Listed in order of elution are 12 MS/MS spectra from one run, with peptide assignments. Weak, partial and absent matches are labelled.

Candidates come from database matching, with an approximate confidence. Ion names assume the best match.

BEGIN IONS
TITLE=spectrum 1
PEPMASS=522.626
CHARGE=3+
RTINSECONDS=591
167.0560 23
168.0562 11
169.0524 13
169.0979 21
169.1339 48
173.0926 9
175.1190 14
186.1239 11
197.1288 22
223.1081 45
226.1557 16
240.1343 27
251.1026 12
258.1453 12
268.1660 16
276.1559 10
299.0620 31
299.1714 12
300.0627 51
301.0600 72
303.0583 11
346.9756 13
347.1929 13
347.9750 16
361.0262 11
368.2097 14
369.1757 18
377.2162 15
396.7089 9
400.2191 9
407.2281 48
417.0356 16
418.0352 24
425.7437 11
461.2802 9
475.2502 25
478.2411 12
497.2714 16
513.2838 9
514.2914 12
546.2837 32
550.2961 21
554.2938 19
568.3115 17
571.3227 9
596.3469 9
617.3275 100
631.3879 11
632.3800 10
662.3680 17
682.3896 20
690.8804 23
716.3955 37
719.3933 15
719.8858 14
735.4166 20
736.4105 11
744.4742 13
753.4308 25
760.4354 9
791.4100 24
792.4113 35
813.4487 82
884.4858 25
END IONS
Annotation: y2+ (276.1559), y3+ (347.1929), y5+ (475.2502), y6+ (546.2837), y7+ (617.3275), y8+ (716.3955), y9+ (813.4487), y9++ (407.2281), y10+ (884.4858), y15++ (690.8804), b5+ (554.2938), b6+ (682.3896), b7+ (753.4308), b7++ (377.2162), b8++ (425.7437), y2-H2O+ (258.1453), y4-H2O+ (400.2191), b3-NH3++ (169.0979), b7-H2O+ (735.4166), b7-H2O++ (368.2097), internal PV-CO (169.1339), internal PV (197.1288), internal PAA (240.1343), internal APV (268.1660), internal VAAG (299.1714), internal PAAE (369.1757), internal PAAEK (497.2714), internal PAAEKA (568.3115)
Peptide call: K(cam)PAAEKAPVAAGAAEK
Est. probability: 40%
Other contenders: (cam)-KPAAEKAPVAAGAAEK (35%)
The site of the modification is ambiguous.

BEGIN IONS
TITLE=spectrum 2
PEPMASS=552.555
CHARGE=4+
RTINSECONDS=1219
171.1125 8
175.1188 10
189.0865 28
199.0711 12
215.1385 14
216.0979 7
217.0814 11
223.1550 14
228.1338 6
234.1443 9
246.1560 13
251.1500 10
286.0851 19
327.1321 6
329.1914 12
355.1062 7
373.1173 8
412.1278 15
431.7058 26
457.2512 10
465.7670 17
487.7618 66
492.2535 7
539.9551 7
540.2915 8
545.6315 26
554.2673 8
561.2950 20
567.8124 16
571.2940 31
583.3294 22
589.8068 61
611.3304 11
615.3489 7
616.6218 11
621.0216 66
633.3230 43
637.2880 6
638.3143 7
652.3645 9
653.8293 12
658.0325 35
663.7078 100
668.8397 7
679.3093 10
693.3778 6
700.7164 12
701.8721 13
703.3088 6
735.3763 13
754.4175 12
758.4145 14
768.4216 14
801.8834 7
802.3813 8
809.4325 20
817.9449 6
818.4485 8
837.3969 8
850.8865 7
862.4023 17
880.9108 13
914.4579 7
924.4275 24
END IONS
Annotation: y1+ (175.1188), y3+ (329.1914), y4+ (457.2512), y5+ (571.2940), y16+++ (583.3294), y17+++ (621.0216), y18+++ (663.7078), b2+ (217.0814), b14++ (768.4216), b15++ (817.9449), b15+++ (545.6315), y5-NH3+ (554.2673), b2-H2O+ (199.0711), b3-H2O+ (327.1321), b15-NH3++ (809.4325), a2+ (189.0865), b15++ isotope (818.4485)
Peptide call: DTQLIPIRRPGSNSVNQGPR via the M+2 peak
Est. probability: 90%
Theoretical neutral mass: 2204.1774 Da
Residues the ladder does not order: D1-T2, I5-S14, G18-P19

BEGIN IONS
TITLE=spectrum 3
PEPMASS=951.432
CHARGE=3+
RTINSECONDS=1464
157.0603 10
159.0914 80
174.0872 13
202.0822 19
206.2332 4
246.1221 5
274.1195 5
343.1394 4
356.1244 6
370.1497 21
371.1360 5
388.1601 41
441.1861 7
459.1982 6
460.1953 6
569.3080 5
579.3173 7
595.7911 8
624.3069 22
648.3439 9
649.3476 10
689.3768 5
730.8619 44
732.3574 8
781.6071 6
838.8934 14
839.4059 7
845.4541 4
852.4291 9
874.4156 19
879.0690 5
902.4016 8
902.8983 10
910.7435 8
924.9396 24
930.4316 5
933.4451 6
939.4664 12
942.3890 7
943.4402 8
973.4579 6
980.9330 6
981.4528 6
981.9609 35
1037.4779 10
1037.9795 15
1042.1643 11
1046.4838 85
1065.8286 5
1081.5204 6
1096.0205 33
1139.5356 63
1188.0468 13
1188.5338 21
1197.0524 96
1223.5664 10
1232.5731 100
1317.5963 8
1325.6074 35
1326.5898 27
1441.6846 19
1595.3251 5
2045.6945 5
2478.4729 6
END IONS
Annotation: y13++ (595.7911), y14++ (624.3069), y16++ (730.8619), y18++ (838.8934), y19++ (874.4156), y20++ (924.9396), y21++ (981.9609), y22++ (1046.4838), y23++ (1096.0205), y24++ (1139.5356), y25++ (1197.0524), y26++ (1232.5731), y27++ (1325.6074), b2+ (202.0822), b3+ (388.1601), b4+ (459.1982), y21-NH3++ (973.4579), y22-H2O++ (1037.4779), y22-NH3++ (1037.9795), y25-H2O++ (1188.0468), y25-NH3++ (1188.5338), y26-H2O++ (1223.5664), b3-H2O+ (370.1497), b3-NH3+ (371.1360), b4-H2O+ (441.1861), a2+ (174.0872), internal SW-CO (246.1221), internal SW (274.1195), Imm-W (159.0914)
Peptide call: NSWADSVENTATDNVGPSGGSGASASTRR via the M+1 peak
Est. probability: 90%
Theoretical neutral mass: 2850.2765 Da
Residues the ladder does not order: N1-S2, T12-D13, N14-V15, P17-R29

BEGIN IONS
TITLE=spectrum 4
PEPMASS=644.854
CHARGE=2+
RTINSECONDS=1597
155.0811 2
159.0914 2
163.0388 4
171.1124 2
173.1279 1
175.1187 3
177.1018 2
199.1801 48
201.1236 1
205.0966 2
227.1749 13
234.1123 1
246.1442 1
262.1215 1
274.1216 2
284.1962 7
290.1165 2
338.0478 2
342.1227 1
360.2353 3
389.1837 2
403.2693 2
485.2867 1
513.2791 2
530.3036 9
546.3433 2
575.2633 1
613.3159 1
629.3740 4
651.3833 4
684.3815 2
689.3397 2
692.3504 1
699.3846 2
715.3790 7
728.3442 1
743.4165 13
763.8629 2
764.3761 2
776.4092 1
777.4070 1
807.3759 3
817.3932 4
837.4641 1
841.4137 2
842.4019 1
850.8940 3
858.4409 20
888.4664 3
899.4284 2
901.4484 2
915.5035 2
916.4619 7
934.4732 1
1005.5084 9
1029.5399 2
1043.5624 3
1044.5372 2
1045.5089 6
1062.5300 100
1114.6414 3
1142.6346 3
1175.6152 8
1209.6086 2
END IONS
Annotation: y2+ (246.1442), y4+ (530.3036), y5+ (629.3740), y6+ (743.4165), y7+ (858.4409), y8+ (1005.5084), y9+ (1062.5300), y10+ (1175.6152), b2+ (227.1749), b3+ (284.1962), b8+ (915.5035), b9+ (1043.5624), b10+ (1142.6346), y4-NH3+ (513.2791), y7-NH3+ (841.4137), y9-NH3+ (1045.5089), a2+ (199.1801), a10+ (1114.6414), internal IG (171.1124), internal GF-CO (177.1018), internal GF (205.0966)
Peptide call: IIGFDNVRQVQ
Est. probability: 99%
Theoretical neutral mass: 1287.6935 Da
Residues the ladder does not order: none

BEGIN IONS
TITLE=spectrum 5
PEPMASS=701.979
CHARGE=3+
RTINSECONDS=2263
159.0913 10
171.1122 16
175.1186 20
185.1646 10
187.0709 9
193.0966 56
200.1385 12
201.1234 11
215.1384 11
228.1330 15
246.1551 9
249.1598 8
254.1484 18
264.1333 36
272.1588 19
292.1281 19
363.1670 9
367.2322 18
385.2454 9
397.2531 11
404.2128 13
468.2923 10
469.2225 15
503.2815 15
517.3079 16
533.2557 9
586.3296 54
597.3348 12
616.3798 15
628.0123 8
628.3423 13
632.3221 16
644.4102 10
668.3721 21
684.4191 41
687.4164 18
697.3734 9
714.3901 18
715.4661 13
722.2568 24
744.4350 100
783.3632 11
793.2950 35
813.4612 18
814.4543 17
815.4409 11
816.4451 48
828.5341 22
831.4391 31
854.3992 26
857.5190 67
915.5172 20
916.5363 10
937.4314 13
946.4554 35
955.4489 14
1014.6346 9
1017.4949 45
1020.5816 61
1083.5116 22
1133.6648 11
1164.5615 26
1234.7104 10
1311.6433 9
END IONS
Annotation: y3+ (397.2531), y4+ (468.2923), y5+ (597.3348), y6+ (668.3721), y7+ (831.4391), y8+ (946.4554), y9+ (1017.4949), y10+ (1164.5615), y11+ (1311.6433), b2+ (292.1281), b3+ (363.1670), b6+ (722.2568), b7+ (793.2950), a1+ (193.0966), a2+ (264.1333)
Peptide call: (cam)-YAADEDAFFADYAEAHLK
Est. probability: 75%

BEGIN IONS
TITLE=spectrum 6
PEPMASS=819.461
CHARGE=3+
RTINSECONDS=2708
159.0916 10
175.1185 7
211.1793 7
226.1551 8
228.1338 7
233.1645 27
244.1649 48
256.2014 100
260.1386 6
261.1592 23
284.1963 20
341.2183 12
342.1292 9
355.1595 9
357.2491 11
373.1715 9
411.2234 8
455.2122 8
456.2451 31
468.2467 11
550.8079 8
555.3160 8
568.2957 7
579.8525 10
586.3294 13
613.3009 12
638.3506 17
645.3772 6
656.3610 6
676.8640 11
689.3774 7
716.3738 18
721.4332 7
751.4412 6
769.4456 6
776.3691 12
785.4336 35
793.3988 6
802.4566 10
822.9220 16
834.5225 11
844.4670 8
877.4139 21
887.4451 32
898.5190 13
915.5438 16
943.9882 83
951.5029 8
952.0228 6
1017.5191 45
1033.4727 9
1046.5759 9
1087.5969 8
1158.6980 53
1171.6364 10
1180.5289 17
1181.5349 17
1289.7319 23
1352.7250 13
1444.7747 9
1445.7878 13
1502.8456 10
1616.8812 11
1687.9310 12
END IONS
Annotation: y2+ (244.1649), y3+ (357.2491), y7+ (834.5225), y10+ (1158.6980), y10++ (579.8525), y11+ (1289.7319), y11++ (645.3772), y14+ (1502.8456), y15+ (1616.8812), y16+ (1687.9310), y16++ (844.4670), b2+ (284.1963), b3+ (341.2183), b4+ (456.2451), b5+ (555.3160), b6+ (656.3610), b7+ (769.4456), y2-H2O+ (226.1551), b6-H2O+ (638.3506), b7-H2O+ (751.4412), a2+ (256.2014), internal GDVT (373.1715)
Peptide call: (cam)-LLGDVTIANGGVMPNIHNLLLPK
Est. probability: 70%

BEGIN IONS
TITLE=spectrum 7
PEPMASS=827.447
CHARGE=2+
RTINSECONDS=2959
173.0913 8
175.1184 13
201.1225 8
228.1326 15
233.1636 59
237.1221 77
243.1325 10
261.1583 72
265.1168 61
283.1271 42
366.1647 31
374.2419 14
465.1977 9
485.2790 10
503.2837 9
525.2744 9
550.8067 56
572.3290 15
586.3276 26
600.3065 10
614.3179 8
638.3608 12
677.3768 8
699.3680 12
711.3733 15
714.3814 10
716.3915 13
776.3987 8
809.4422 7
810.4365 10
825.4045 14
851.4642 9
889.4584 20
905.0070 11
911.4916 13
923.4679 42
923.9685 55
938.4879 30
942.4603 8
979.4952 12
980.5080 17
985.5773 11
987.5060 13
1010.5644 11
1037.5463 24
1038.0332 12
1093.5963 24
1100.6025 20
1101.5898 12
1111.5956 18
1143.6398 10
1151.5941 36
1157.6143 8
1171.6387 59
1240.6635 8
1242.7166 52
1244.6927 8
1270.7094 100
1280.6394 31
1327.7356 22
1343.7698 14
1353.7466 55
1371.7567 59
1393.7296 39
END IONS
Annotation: y2+ (283.1271), y7+ (825.4045), y8+ (938.4879), y10+ (1151.5941), y11+ (1280.6394), y12+ (1393.7296), b2+ (261.1583), b3+ (374.2419), b4+ (503.2837), b6+ (716.3915), b8+ (985.5773), b9+ (1100.6025), b9++ (550.8067), b10+ (1171.6387), b10++ (586.3276), b11+ (1270.7094), b12+ (1371.7567), y2-H2O+ (265.1168), y3-H2O+ (366.1647), b6-NH3+ (699.3680), b12-H2O+ (1353.7466), b12-H2O++ (677.3768), a2+ (233.1636), a10+ (1143.6398), a11+ (1242.7166), internal VT (201.1225), internal LE (243.1325)
Peptide call: IFLENVIRDAVTYT
Est. probability: 99%
Theoretical neutral mass: 1652.8774 Da
Residues the ladder does not order: I1-F2, N5-V6, Y13-T14

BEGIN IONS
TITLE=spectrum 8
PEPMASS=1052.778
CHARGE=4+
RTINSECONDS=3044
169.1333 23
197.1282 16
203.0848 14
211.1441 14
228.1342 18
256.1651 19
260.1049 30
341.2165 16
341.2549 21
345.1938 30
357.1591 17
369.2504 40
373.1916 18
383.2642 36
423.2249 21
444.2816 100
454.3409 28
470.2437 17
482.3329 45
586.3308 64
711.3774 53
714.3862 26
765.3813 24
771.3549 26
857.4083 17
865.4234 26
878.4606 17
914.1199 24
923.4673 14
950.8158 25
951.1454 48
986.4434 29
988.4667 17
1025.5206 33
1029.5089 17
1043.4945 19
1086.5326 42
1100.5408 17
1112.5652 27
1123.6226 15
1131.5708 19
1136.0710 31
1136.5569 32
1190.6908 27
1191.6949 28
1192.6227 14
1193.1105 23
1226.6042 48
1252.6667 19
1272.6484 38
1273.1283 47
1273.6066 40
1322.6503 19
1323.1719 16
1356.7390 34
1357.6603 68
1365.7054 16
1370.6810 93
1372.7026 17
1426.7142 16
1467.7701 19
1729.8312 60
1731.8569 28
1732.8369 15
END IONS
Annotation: y4+ (444.2816), y12+ (1356.7390), y18++ (1029.5089), y19++ (1086.5326), y20++ (1136.0710), y21++ (1192.6227), y24++ (1370.6810), y24+++ (914.1199), y30+++ (1100.5408), b3+ (256.1651), b4+ (369.2504), b5+ (482.3329), b12+ (1123.6226), b13+ (1252.6667), b15+ (1467.7701), a4+ (341.2549), a5+ (454.3409), internal PVC(cam) (357.1591), internal VC(cam)L (373.1916), internal GVIL (383.2642), internal PVC(cam)L (470.2437)
Peptide call: VGVILPDLTSGAESQPVC(cam)LVNDVDDEKGPAYFTYIPSLK via the M+1 peak
Est. probability: 30%
Other contenders: VGVILPDLTSGAESQ(deam)PVC(cam)LVNDVDDEKGPAYFTYIPSLK (25%); VGVILPDLTSGAESQPVC(cam)LVN(deam)DVDDEKGPAYFTYIPSLK (20%)

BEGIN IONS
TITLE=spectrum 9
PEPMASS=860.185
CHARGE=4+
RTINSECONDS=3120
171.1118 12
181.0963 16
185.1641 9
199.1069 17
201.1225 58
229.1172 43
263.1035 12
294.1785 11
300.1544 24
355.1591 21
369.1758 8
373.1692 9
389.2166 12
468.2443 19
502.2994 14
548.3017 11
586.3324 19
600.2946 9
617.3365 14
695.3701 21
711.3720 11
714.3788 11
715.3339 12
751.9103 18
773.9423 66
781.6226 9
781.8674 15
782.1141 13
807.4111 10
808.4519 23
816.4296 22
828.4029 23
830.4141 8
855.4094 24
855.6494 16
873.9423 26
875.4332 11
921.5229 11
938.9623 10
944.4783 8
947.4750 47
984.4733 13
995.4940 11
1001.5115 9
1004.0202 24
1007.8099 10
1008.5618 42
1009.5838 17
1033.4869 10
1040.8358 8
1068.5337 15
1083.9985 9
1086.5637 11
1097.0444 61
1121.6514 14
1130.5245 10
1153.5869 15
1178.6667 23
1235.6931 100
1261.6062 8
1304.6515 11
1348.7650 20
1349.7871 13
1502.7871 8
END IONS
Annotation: y5+ (617.3365), y12+ (1502.7871), y12++ (751.9103), y13++ (816.4296), y14++ (873.9423), y15++ (947.4750), y16++ (1004.0202), y17++ (1068.5337), y18++ (1097.0444), y19++ (1153.5869), y22++ (1304.6515), b2+ (229.1172), b3+ (300.1544), b7+ (715.3339), b8+ (828.4029), b11+ (1130.5245), y13-H2O++ (807.4111), y15-NH3++ (938.9623), y16-NH3++ (995.4940), b4-H2O+ (369.1758), b10-H2O+ (984.4733), a2+ (201.1225), precursor-NH3++++ (855.4094), internal IG (171.1118), internal FD (263.1035), internal EPQ (355.1591), internal EPQI (468.2443)
Peptide call: DLASAEQLSSQIGELFDEPQIYRIDHYLGK via the M+2 peak
Est. probability: 90%
Theoretical neutral mass: 3434.6994 Da
Residues the ladder does not order: D1-L2, S4-Q7, S9-Q11, P19-D25, H26-K30

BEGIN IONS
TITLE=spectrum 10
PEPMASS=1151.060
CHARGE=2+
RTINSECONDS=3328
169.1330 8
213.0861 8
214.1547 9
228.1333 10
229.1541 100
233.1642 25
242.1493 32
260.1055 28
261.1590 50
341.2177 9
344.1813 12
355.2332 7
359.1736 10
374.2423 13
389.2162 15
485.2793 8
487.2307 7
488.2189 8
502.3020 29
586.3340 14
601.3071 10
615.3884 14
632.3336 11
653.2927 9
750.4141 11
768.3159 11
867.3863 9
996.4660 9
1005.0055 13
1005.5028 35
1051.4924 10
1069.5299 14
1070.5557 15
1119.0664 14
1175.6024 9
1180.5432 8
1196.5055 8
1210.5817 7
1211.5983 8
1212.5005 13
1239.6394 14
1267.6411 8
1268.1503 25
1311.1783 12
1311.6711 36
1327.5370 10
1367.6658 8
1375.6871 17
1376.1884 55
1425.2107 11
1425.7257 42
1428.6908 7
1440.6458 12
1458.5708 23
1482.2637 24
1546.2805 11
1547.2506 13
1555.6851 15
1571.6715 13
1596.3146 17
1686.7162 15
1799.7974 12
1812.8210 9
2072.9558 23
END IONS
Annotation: y2+ (229.1541), y3+ (344.1813), y8+ (996.4660), y12+ (1440.6458), y13+ (1555.6851), y14+ (1686.7162), y15+ (1799.7974), b2+ (261.1590), b3+ (374.2423), b4+ (502.3020), b5+ (615.3884), b17+ (2072.9558), b4-NH3+ (485.2793), a2+ (233.1642), internal IQI (355.2332), internal FIQ (389.2162), internal QIMD (488.2189)
Peptide call: LFIQIMDTEDVDKFDFDPL
Est. probability: 99%
Theoretical neutral mass: 2300.0923 Da
Residues the ladder does not order: L1-F2, T8-V11, D12-F16, P18-L19

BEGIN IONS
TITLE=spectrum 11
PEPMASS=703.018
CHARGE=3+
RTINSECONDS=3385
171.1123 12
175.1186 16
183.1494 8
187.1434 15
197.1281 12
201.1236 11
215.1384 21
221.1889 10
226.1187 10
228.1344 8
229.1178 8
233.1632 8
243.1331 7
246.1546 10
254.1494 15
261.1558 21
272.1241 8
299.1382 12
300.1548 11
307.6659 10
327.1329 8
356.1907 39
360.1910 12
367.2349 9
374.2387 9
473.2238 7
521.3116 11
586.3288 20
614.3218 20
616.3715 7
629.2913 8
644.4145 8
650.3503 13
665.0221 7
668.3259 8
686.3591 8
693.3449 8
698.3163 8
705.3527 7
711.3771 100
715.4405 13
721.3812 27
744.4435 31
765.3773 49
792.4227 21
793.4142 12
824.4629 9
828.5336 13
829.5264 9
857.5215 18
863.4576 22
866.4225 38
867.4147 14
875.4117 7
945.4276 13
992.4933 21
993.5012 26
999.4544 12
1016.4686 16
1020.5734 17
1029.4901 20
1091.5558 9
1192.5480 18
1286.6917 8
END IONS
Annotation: y2+ (261.1558), y3+ (374.2387), y4+ (521.3116), y5+ (650.3503), y6+ (721.3812), y7+ (792.4227), y8+ (863.4576), y9+ (992.4933), y10+ (1091.5558), b2+ (201.1236), b9+ (945.4276), b10+ (1016.4686), b10-NH3+ (999.4544), internal EAA (272.1241), internal GLE (300.1548), y9+ isotope (993.5012)
Peptide call: LSN(deam)QMGLEAAVEAAAEFLNK
Est. probability: 45%
Other contenders: LSNQ(deam)MGLEAAVEAAAEFLNK (45%)
The site of the modification is ambiguous.

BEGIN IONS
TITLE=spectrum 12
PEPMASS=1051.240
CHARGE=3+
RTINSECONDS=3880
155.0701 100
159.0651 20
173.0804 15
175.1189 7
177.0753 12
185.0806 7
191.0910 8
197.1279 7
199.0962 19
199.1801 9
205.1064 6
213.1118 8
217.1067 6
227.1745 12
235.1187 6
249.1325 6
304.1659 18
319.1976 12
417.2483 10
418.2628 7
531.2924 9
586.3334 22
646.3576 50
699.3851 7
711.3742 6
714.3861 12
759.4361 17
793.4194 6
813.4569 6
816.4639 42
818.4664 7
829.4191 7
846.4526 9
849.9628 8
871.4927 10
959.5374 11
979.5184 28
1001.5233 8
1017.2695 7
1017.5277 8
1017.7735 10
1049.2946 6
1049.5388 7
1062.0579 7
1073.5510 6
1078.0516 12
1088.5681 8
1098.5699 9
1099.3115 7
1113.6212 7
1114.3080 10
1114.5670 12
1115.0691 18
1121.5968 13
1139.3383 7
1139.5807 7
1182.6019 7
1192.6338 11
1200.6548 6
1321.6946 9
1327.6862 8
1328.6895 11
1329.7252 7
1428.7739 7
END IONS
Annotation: y3+ (319.1976), y4+ (418.2628), y6+ (646.3576), y7+ (759.4361), y8+ (816.4639), y9+ (979.5184), y11+ (1121.5968), y12+ (1192.6338), y13+ (1321.6946), b3+ (304.1659), b4+ (417.2483), b5+ (531.2924), b7+ (699.3851), b8+ (846.4526), b9+ (959.5374), b10+ (1088.5681), b8-NH3+ (829.4191)
Peptide call: GVFINPAFIEPFGLTLIEAAAYGLPMVATK via the M+1 peak
Est. probability: 99%
Theoretical neutral mass: 3149.6875 Da
Residues the ladder does not order: G1-F3, P6-A7, P11-I17, P25-M26, A28-K30

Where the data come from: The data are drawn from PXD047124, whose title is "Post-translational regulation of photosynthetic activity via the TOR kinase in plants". Derived from Nicotiana benthamiana. Experimental condition: material: leaf; treatment: vehicle (DMSO). Enzyme: trypsin. Note that the data were acquired on Q Exactive with HCD fragmentation.